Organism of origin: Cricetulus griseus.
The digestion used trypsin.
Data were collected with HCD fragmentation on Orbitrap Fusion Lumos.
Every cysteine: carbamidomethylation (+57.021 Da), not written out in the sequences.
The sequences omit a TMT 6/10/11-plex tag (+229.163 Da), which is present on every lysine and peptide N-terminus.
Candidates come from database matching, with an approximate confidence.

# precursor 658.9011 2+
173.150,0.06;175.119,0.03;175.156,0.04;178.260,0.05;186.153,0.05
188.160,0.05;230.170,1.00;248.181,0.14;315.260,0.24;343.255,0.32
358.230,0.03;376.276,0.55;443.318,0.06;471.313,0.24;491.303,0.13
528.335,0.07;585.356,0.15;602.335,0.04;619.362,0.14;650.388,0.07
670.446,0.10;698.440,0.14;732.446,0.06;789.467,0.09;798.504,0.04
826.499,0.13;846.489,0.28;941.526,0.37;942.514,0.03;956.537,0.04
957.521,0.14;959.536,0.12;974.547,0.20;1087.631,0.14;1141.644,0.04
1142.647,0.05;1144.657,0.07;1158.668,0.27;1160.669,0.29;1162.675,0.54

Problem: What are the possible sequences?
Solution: LQGGLQDK
ID confidence: 0.99

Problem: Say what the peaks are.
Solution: 230.170 -> intact tag | 376.276 -> y1 | 941.526 -> b7 | 343.255 -> b1 | 846.489 -> y6 | 471.313 -> b2 | 315.260 -> a1 | 974.547 -> y7 | 585.356 -> b4 | 698.440 -> b5 | 957.521 -> y7-NH3 | 619.362 -> y3 | 491.303 -> y2 | 826.499 -> b6 | 670.446 -> a5 | 789.467 -> y5 | 528.335 -> b3 | 650.388 -> precursor-NH3++ | 732.446 -> y4 | 443.318 -> a2 | 956.537 -> y7-H2O | 798.504 -> a6 | 602.335 -> y3-NH3

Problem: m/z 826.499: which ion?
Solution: Ion b6 is the peak at m/z 826.499: the first 6 residues (LQGGLQ), charge 1+.

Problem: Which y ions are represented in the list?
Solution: y1, y2, y3, y4, y5, y6 and y7.

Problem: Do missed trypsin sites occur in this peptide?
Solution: No.